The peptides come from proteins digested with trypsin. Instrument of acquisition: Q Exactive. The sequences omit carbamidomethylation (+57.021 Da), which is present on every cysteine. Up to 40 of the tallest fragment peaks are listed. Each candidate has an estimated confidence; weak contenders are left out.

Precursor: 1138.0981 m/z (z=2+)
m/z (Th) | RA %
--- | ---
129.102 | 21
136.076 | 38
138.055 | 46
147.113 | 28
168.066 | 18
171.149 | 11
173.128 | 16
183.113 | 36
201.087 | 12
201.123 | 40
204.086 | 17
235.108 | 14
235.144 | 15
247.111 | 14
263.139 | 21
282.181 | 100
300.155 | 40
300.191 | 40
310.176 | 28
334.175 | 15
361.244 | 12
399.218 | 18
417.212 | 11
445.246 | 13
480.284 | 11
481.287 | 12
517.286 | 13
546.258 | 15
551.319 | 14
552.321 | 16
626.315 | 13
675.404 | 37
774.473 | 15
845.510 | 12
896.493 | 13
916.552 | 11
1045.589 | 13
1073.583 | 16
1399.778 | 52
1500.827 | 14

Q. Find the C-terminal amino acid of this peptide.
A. It is lysine (K).

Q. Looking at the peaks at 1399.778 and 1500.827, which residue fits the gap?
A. Gap: 101.049 | Match: threonine (T) | Residue mass: 101.048

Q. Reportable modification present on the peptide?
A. Yes, the peptide carries oxidation on M5.

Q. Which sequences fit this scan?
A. AEVVM[Oxidation]TQTPASVEAAVGGTVTIK
Match confidence: 99%
Other contenders: none close

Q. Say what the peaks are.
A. y15 1399.778, b3 300.155, y7 675.404, y1 147.113, y1-H2O 129.102, y8 774.473, b5 546.258, y16 1500.827, y11 1045.589, y9 845.510, y3 361.244, b2 201.087, y10 916.552